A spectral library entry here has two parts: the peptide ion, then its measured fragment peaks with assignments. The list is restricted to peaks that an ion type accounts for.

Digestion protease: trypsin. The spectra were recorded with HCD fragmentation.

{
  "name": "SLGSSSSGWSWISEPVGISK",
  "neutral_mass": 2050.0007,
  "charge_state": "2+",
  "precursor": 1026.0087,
  "mz": [147.113,159.091,173.129,183.113,201.123,216.135,234.145,240.135,254.150,258.144,327.167,347.229,367.234,404.250,414.196,454.267,600.372,711.401,816.447,929.538,1115.604,1202.633],
  "intensity": [29,46,69,14,52,11,48,15,44,31,11,11,28,49,8,9,100,8,29,12,12,14],
  "ann": ["y1","imm. W","a2","b2-H2O","b2","y2-H2O","y2","b3-H2O","int. PVG","b3","b4-H2O","y3","int. PVGI","y4","b5-H2O","int. PVGIS","y6","y7-H2O","y8","y9","y10","y11"]
}
Posterior probability: 99%

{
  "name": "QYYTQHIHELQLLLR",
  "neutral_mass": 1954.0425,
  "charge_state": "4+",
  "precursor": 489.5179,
  "mz": [136.076,158.092,175.119,199.180,223.156,227.175,230.113,249.098,251.150,264.134,267.108,271.176,274.118,288.202,362.182,367.173,379.212,380.194,401.288,402.178,514.370,527.248,527.746,591.772,625.405,642.431,648.309,648.805,803.348,884.555,916.437,917.417,1004.597,1021.614,1134.709],
  "intensity": [100,11,57,12,9,8,3,9,12,8,7,12,8,29,4,9,3,5,33,5,28,5,8,10,12,10,4,4,6,4,5,6,4,7,3],
  "ann": ["imm. Y","y1-NH3","y1","int. LL-CO","int. HI-CO","int. LL","int. TQ","int. HE-H2O","int. HI","a2","int. HE","y2-NH3","b2-H2O","y2","int. IHE-H2O","int. TQH","int. QHI","int. IHE","y3","b6-H2O^2","y4","b8-H2O^2","b8-NH3^2","b9-H2O^2","y5-NH3","y5","b10-H2O^2","b10-NH3^2","b6-H2O","y7","b7-H2O","b7-NH3","y8-NH3","y8","y9"]
}
Posterior probability: 99%

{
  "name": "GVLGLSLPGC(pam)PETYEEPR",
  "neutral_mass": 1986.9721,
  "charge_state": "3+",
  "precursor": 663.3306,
  "mz": [143.118,155.081,157.097,158.092,171.113,173.128,175.119,183.113,199.108,201.124,227.103,237.123,240.134,255.145,258.145,265.118,268.165,270.181,272.172,284.197,293.114,299.208,310.140,327.202,328.151,329.127,371.230,394.162,401.215,412.292,440.288,501.732,509.308,510.737,512.246,527.317,530.257,555.225,620.259,622.393,693.321,794.368,905.401,923.409,1002.450,1020.464,1194.516,1251.534,1348.591],
  "intensity": [9,18,16,6,16,12,22,4,25,11,27,10,16,25,12,6,4,8,100,4,5,6,5,13,10,39,4,3,13,8,3,4,9,4,3,4,15,4,4,3,22,37,7,15,8,62,3,10,13],
  "ann": ["int. LG-CO","int. PG","b2","y1-NH3","int. LG","int. LS-CO","y1","int. LS-H2O","int. PE-CO","int. LS","int. PE","int. TY-CO","int. GLS-H2O","y2-NH3","int. GLS","int. TY","int. LPG","b3","y2","int. LGL","int. YE","a4","int. PET-H2O","b4","int. PET","int. PGC(pam)","int. LGLS","int. ETY","y3","a5","b5","y8-H2O^2","b6-H2O","y8^2","y4-H2O","b6","y4","int. PGC(pam)PE","int. PETYE","b7-H2O","y5","y6","y7-H2O","y7","y8-H2O","y8","y9","y10","y11"]
}
Posterior probability: 90%